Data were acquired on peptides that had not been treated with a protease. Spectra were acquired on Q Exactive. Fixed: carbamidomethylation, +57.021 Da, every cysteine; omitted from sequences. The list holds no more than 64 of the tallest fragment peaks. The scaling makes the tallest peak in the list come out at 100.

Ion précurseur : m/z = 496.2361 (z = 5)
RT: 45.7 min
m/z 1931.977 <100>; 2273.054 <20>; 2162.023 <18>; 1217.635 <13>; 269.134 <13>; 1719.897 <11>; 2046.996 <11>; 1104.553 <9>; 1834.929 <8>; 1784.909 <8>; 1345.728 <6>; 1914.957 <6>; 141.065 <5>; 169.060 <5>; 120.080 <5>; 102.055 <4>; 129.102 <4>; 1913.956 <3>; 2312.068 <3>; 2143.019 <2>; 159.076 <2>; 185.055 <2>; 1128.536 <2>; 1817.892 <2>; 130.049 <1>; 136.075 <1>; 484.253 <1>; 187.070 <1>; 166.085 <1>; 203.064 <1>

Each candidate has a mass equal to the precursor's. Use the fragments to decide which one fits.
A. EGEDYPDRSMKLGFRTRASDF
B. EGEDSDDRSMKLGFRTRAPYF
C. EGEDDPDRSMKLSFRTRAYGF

EGEDDPDRSMKLSFRTRAYGF, choice C. Looking at matched b and y ions, we get 5 for A, 5 for B and 11 for C.

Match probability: 0.99
Fragment annotation: 102.06 is a1, 120.08 is immonium F, 136.08 is immonium Y, 159.08 is a2, 166.09 is y1, 169.06 is b2-H2O, 187.07 is b2, 1104.55 is y9, 1217.64 is y10, 1345.73 is y11, 1719.90 is y14, 1817.89 is y15-NH3, 1834.93 is y15, 1913.96 is y16-H2O, 1914.96 is y16-NH3, 1931.98 is y16, 2047.00 is y17, 2162.02 is y18, 2273.05 is y19-H2O, 2312.07 is b20